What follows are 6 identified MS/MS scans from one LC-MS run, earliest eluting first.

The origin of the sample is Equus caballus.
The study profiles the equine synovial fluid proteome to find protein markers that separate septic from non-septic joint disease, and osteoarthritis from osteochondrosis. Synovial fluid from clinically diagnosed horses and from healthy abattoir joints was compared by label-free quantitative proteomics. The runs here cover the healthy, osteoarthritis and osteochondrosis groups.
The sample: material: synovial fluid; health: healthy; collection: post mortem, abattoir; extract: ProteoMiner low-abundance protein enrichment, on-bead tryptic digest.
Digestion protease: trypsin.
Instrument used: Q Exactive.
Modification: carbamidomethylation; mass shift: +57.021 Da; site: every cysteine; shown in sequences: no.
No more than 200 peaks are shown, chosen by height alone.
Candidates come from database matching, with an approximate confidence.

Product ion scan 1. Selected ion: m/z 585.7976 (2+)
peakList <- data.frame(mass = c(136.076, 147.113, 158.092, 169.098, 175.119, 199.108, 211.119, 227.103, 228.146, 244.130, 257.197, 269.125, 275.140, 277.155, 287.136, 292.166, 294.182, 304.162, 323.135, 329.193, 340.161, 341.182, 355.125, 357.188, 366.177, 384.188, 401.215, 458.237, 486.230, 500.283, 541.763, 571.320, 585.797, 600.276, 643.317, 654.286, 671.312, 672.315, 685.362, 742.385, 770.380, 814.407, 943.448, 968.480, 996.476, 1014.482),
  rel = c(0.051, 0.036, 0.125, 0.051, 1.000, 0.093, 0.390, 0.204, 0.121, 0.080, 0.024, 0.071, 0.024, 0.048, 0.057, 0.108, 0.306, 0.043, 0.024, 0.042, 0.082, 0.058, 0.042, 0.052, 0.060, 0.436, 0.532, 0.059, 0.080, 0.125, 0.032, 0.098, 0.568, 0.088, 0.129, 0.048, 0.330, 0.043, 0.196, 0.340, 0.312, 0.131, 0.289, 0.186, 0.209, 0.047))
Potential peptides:
#1 AREENAVPER [high, 99%]
Fragment assignments:
| m/z | ion |
|---|---|
| 158.092 | y1-NH3+ |
| 175.119 | y1+ |
| 199.108 | internal PE-CO |
| 211.119 | b2-NH3+ |
| 227.103 | internal PE |
| 228.146 | b2+ |
| 277.155 | y5-H2O++ |
| 287.136 | y2-NH3+ |
| 304.162 | y2+ |
| 329.193 | a3+ |
| 340.161 | b3-NH3+ |
| 357.188 | b3+ |
| 384.188 | y3-NH3+ |
| 401.215 | y3+ |
| 458.237 | a4+ |
| 486.230 | b4+ |
| 500.283 | y4+ |
| 541.763 | y9-NH3++ |
| 571.320 | y5+ |
| 585.797 | precursor++ |
| 600.276 | b5+ |
| 643.317 | a6+ |
| 654.286 | b6-NH3+ |
| 671.312 | b6+ |
| 672.315 | b6+ M+1 |
| 685.362 | y6+ |
| 742.385 | a7+ |
| 770.380 | b7+ |
| 814.407 | y7+ |
| 943.448 | y8+ |
| 968.480 | a9+ |
| 996.476 | b9+ |

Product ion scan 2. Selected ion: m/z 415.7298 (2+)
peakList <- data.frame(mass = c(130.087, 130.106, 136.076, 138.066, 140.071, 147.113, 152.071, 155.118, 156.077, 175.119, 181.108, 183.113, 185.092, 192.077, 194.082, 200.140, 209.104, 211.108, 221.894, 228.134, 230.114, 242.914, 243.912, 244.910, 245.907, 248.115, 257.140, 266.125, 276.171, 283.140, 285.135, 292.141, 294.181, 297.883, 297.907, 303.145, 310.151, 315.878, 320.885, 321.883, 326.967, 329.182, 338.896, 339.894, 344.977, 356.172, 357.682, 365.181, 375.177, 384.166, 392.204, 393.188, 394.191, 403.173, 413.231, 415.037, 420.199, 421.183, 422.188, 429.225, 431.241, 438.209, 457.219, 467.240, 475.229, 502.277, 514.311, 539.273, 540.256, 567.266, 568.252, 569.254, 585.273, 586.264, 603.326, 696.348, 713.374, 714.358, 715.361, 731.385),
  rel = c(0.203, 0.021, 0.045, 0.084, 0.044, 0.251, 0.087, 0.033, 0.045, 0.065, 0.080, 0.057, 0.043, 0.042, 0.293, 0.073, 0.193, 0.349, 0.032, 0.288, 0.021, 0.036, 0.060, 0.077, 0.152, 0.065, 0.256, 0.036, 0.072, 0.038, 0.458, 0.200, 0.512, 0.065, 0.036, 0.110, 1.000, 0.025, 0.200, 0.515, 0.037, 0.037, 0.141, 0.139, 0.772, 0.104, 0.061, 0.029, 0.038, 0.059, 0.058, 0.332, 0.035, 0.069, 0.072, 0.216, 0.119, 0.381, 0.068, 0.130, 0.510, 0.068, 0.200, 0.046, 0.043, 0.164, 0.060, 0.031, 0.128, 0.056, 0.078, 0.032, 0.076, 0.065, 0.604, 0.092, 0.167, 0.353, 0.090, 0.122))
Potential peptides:
#1 VQTAHFK [high, 99%]
Fragment assignments:
| m/z | ion |
|---|---|
| 130.087 | y1-NH3+ |
| 147.113 | y1+ |
| 200.140 | a2+ |
| 211.108 | b2-NH3+ |
| 228.134 | b2+ |
| 276.171 | y2-H2O+ |
| 292.141 | internal TAH-H2O |
| 294.181 | y2+ |
| 310.151 | internal TAH |
| 329.182 | b3+ |
| 356.172 | internal AHF |
| 357.682 | y6-NH3++ |
| 413.231 | y3-H2O+ |
| 431.241 | y3+ |
| 438.209 | internal QTAH |
| 457.219 | internal TAHF |
| 502.277 | y4+ |
| 603.326 | y5+ |
| 713.374 | y6-H2O+ |
| 714.358 | y6-NH3+ |
| 715.361 | y6-NH3+ M+1 |
| 731.385 | y6+ |

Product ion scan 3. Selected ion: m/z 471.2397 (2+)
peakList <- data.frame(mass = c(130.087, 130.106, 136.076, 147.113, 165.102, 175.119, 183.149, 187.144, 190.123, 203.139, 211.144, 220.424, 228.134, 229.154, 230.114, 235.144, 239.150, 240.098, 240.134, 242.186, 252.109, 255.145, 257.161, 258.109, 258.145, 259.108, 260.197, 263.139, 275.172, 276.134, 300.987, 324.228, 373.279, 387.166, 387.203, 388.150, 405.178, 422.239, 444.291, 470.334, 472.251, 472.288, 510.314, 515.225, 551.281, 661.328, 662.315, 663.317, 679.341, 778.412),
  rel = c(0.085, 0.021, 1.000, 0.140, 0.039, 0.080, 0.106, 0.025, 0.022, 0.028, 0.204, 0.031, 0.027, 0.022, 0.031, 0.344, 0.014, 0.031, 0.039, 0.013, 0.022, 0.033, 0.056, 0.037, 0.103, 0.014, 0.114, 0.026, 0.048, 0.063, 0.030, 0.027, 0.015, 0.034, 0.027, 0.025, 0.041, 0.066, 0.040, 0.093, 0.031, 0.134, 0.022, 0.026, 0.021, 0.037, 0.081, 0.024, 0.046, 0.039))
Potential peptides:
#1 YVQEFQK [high, 99%]
Fragment assignments:
| m/z | ion |
|---|---|
| 130.087 | y1-NH3+ |
| 136.076 | immonium Y |
| 147.113 | y1+ |
| 228.134 | internal VQ |
| 230.114 | internal QE-CO |
| 235.144 | a2+ |
| 240.098 | internal QE-H2O |
| 257.161 | y2-H2O+ |
| 258.109 | internal QE |
| 258.145 | y2-NH3+ |
| 263.139 | b2+ |
| 275.172 | y2+ |
| 276.134 | internal FQ |
| 387.166 | internal QEF-H2O |
| 405.178 | internal QEF |
| 422.239 | y3+ |
| 551.281 | y4+ |
| 661.328 | y5-H2O+ |
| 662.315 | y5-NH3+ |
| 663.317 | y5-NH3+ M+1 |
| 679.341 | y5+ |
| 778.412 | y6+ |

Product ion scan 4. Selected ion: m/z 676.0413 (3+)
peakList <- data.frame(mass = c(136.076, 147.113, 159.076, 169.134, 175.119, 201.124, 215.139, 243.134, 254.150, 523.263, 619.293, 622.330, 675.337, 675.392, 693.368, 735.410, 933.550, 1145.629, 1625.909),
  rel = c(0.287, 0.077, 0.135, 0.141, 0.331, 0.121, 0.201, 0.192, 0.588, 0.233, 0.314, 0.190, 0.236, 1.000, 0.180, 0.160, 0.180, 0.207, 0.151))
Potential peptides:
#1 GTLEPVQRPDVVLVGAGYR [fairly high, 90%]
Fragment assignments:
| m/z | ion |
|---|---|
| 136.076 | immonium Y |
| 159.076 | b2+ |
| 175.119 | y1+ |
| 215.139 | internal TL |
| 243.134 | internal LE |
| 254.150 | b3-H2O+ |
| 523.263 | y5+ |
| 622.330 | y6+ |
| 693.368 | internal PVQRPD |
| 735.410 | y7+ |
| 933.550 | y9+ |
| 1145.629 | y11+ |
| 1625.909 | y15+ |

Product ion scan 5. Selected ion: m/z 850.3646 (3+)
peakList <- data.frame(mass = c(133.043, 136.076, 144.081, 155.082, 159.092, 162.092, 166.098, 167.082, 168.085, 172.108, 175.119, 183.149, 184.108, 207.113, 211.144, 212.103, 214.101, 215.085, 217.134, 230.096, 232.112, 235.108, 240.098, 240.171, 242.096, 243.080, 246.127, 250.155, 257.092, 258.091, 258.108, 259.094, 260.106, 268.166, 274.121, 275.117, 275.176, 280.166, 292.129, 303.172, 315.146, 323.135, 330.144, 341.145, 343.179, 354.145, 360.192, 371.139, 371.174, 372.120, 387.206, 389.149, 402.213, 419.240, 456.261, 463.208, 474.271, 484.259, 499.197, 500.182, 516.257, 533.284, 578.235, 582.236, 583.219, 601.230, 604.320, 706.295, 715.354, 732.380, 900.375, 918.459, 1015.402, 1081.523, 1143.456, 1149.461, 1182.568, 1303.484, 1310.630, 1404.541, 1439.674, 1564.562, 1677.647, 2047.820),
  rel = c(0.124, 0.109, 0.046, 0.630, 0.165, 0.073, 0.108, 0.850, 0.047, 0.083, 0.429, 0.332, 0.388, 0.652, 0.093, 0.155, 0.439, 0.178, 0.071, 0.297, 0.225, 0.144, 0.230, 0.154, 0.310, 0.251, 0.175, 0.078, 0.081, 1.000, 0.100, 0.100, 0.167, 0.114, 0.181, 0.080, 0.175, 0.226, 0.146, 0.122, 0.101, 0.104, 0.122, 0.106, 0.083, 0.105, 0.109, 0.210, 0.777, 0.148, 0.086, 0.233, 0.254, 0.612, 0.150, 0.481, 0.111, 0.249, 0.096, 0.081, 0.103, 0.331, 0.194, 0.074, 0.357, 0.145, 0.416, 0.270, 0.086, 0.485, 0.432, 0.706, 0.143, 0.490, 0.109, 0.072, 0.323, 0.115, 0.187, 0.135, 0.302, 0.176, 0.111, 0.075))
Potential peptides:
#1 SFGPLPCILCTCQDGHQDCQR [high, 99%]
Fragment assignments:
| m/z | ion |
|---|---|
| 133.043 | immonium C(cam) |
| 175.119 | y1+ |
| 207.113 | a2+ |
| 235.108 | b2+ |
| 268.166 | internal GPL |
| 274.121 | b3-H2O+ |
| 292.129 | b3+ |
| 371.174 | b4-H2O+ |
| 387.206 | internal CIL |
| 463.208 | y3+ |
| 484.259 | b5-H2O+ |
| 499.197 | y8-H2O++ |
| 578.235 | y4+ |
| 706.295 | y5+ |
| 900.375 | y7+ |
| 1015.402 | y8+ |
| 1143.456 | y9+ |
| 1303.484 | y10+ |
| 1404.541 | y11+ |
| 1564.562 | y12+ |
| 1677.647 | y13+ |
| 2047.820 | y16+ |
Further peaks fit a co-eluting peptide: QMEQTYWQANPFR [z=2] - b2+ 260.106, b3+ 389.149, y3+ 419.240, y4+ 533.284, y5+ 604.320, y6+ 732.380, y7+ 918.459, y8+ 1081.523, y9+ 1182.568, y10+ 1310.630, y11+ 1439.674

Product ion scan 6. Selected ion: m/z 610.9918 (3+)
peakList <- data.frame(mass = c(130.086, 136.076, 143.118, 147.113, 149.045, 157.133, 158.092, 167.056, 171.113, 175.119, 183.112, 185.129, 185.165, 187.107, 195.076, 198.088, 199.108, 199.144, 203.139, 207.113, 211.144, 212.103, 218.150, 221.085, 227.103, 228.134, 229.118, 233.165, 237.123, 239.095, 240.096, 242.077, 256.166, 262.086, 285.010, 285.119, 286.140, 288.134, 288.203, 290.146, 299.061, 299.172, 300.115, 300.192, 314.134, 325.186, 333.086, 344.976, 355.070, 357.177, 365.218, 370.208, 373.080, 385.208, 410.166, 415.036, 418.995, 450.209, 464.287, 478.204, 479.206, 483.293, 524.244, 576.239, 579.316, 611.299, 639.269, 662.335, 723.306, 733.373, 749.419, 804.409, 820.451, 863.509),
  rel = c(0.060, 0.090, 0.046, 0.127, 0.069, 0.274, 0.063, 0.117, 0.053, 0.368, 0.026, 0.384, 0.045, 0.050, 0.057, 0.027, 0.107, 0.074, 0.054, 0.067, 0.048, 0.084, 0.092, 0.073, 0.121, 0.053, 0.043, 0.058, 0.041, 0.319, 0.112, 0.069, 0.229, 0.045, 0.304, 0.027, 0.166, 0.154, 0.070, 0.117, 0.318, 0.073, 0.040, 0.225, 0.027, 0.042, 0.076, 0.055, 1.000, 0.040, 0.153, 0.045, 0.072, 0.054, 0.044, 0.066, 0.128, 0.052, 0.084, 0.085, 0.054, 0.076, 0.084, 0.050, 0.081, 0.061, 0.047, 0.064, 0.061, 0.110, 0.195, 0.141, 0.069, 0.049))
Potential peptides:
#1 LAALNPESNTAGLDVFAK [high, 99%]
Fragment assignments:
| m/z | ion |
|---|---|
| 130.086 | y1-NH3+ |
| 147.113 | y1+ |
| 157.133 | a2+ |
| 183.112 | y3++ |
| 185.129 | b2+ |
| 218.150 | y2+ |
| 256.166 | b3+ |
| 299.172 | internal ALN |
| 314.134 | internal PES |
| 325.186 | internal LNP |
| 357.177 | internal AGLD |
| 365.218 | y3+ |
| 370.208 | internal AALN |
| 464.287 | y4+ |
| 483.293 | b5+ |
| 579.316 | y5+ |
| 749.419 | y7+ |
| 820.451 | y8+ |
Further peaks fit a co-eluting peptide: DGLVLFGNDDR [z=2] - y1+ 175.119, b3+ 286.140, y2+ 290.146, b4+ 385.208, y5+ 576.239, y6+ 723.306